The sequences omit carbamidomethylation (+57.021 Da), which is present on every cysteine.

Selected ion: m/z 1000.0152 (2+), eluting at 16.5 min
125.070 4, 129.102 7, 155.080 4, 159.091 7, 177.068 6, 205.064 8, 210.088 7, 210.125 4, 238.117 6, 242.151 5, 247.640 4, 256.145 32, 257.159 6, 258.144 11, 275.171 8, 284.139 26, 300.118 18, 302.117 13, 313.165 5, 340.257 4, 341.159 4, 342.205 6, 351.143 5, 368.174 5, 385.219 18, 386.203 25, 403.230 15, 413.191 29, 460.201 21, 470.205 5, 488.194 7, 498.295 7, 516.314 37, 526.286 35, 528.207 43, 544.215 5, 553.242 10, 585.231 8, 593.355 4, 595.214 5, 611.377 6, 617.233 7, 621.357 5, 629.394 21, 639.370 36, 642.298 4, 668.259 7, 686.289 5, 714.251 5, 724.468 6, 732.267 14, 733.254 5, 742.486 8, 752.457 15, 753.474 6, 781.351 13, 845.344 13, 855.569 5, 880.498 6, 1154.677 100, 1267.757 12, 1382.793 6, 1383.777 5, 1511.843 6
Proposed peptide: M(+15.99)GPWEDIPSDLLLLQQK, 0.99
Mods: oxidation on M1
Matched intensity: 80%
Bond coverage: 12 of 16
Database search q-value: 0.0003
Stretches of unproven order: M1-G2, P8-D10, Q16-K17
Ion assignments:
125.070 4 (?), 129.102 7 (y1-H2O), 155.080 4 (internal-GP), 159.091 7 (imm. W), 177.068 6 (a2), 205.064 8 (b2), 210.088 7 (?), 210.125 4 (?), 238.117 6 (b3-CH4SO), 242.151 5 (internal-LQ), 247.640 4 (?), 256.145 32 (internal-PW-CO), 257.159 6 (y2-H2O), 258.144 11 (y2-NH3), 275.171 8 (y2), 284.139 26 (internal-PW), 300.118 18 (internal-PSD), 302.117 13 (b3), 313.165 5 (?), 340.257 4 (internal-LLL), 341.159 4 (internal-GPW), 342.205 6 (internal-DLL), 351.143 5 (?), 368.174 5 (?), 385.219 18 (y3-H2O), 386.203 25 (y3-NH3), 403.230 15 (y3), 413.191 29 (?), 460.201 21 (a4), 470.205 5 (internal-GPWE), 488.194 7 (b4), 498.295 7 (?), 516.314 37 (y4), 526.286 35 (internal-PSDLL), 528.207 43 (internal-PWED), 544.215 5 (?), 553.242 10 (b5-CH4SO), 585.231 8 (?), 593.355 4 (?), 595.214 5 (?), 611.377 6 (?), 617.233 7 (b5), 621.357 5 (?), 629.394 21 (y5), 639.370 36 (internal-PSDLLL), 642.298 4 (?), 668.259 7 (?), 686.289 5 (?), 714.251 5 (b6-H2O), 724.468 6 (?), 732.267 14 (b6), 733.254 5 (?), 742.486 8 (y6), 752.457 15 (?), 753.474 6 (?), 781.351 13 (b7-CH4SO), 845.344 13 (b7), 855.569 5 (y7), 880.498 6 (?), 1154.677 100 (y10), 1267.757 12 (y11), 1382.793 6 (y12), 1383.777 5 (?), 1511.843 6 (y13)

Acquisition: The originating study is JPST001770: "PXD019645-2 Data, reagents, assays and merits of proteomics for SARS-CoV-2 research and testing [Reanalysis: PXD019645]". The peptides result from digestion with trypsin. MS instrument: Orbitrap Fusion Lumos.